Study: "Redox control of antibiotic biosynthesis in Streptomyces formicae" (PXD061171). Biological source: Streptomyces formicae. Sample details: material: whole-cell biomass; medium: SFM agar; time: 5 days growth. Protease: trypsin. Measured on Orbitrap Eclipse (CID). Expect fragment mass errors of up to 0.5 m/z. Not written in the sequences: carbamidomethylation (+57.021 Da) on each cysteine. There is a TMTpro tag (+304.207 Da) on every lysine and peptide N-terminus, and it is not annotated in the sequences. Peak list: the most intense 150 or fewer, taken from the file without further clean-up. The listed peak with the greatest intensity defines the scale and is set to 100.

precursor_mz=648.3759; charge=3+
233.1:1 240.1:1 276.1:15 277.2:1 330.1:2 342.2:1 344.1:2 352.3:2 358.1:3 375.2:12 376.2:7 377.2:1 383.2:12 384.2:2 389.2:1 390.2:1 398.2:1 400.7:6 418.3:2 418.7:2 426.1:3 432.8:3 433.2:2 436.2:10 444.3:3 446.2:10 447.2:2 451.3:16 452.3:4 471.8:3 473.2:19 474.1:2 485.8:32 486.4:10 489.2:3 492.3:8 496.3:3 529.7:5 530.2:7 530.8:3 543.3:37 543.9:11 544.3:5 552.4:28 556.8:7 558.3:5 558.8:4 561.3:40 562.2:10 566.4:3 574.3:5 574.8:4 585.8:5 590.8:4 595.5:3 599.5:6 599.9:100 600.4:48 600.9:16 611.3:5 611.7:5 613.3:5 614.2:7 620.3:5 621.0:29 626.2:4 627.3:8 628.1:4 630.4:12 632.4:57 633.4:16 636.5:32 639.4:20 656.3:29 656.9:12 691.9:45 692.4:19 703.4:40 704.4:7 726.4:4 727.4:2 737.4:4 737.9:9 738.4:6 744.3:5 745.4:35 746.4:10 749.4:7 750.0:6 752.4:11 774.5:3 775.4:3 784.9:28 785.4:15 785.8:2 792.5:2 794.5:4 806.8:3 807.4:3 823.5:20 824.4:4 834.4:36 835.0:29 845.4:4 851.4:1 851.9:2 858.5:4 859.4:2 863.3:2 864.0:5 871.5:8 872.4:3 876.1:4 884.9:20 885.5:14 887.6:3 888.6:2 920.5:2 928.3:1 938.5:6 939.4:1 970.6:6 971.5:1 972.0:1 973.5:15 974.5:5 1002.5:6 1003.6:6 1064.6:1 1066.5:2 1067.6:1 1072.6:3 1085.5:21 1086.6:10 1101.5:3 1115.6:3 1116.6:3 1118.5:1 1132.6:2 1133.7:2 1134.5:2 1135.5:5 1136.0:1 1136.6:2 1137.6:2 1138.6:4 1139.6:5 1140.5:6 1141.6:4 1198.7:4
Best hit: IGVEPAVDILADAVTR
Estimated probability: 0.99
Precursor error: -0.1 ppm | Cleavages seen: 12 of 15 | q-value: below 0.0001 | From protein: N-acetylglucosamine kinase of eukaryotic type (KY5_2804, A0A291Q869) | Location: 42-57 | Species: Streptomyces formicae | Observed mass: 1942.106 Da
Ions assigned: b9(2+) 599.9; y6 632.4; b11(2+) 691.9; y5 561.3; b4 703.4; b8(2+) 543.3; b14(2+) 834.4; y7 745.4; b7(2+) 485.8; y12(2+) 621.0; b10(2+) 656.3; b13(2+) 784.9; b8 1085.5; b15(2+) 884.9; y6 M+1 633.4; y9 973.5; y2 276.1; y3 375.2; y4 446.2; b6(2+) 436.2; y5 M+1 562.2; b8 M+1 1086.6; y7 M+1 746.4; b6 871.5; b4 M+1 704.4; b7 970.6; b3 574.3; y9 M+1 974.5; y8 858.5; b9 1198.7; b6 M+1 872.4; y10 1072.6; y4 M+1 447.2; y8 M+1 859.4; b7 M+1 971.5